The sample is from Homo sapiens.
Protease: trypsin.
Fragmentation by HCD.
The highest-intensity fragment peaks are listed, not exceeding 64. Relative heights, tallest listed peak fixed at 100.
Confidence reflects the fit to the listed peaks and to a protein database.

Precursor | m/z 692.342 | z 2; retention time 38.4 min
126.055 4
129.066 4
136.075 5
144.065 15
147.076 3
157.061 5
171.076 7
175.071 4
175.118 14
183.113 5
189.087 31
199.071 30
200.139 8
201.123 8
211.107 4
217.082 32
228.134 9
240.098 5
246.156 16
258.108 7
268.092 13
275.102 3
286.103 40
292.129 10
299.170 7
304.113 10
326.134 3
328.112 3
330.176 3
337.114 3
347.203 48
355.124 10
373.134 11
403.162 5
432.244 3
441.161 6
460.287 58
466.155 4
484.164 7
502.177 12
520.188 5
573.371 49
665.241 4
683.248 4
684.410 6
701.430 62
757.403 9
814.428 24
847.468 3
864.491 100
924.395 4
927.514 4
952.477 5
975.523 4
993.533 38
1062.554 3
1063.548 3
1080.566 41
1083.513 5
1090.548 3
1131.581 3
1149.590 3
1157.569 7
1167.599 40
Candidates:
1) N(+0.98)TSSEYQILTAR: 0.99
PTMs: deamidation on N1
Backbone bonds with an ion: 10 of 11
Species: Homo sapiens
Measured neutral mass: 1382.669 Da
Order taken from the database: N1-T2
Assignments: 136.08 is Y immonium | 147.08 is int(SS-CO) | 157.06 is int(SS-H2O) | 175.07 is int(SS) | 175.12 is y1 | 189.09 is a2 | 199.07 is b2-H2O | 217.08 is b2 | 246.16 is y2 | 286.10 is b3-H2O | 292.13 is int(YQ) | 304.11 is b3 | 330.18 is y3-NH3 | 347.20 is y3 | 373.13 is b4-H2O | 460.29 is y4 | 502.18 is b5-H2O | 520.19 is b5 | 573.37 is y5 | 665.24 is b6-H2O | 683.25 is b6 | 701.43 is y6 | 847.47 is y7-NH3 | 864.49 is y7 | 924.40 is b8 | 975.52 is y8-H2O | 993.53 is y8 | 1062.55 is y9-H2O | 1063.55 is y9-NH3 | 1080.57 is y9 | 1149.59 is y10-H2O | 1167.60 is y10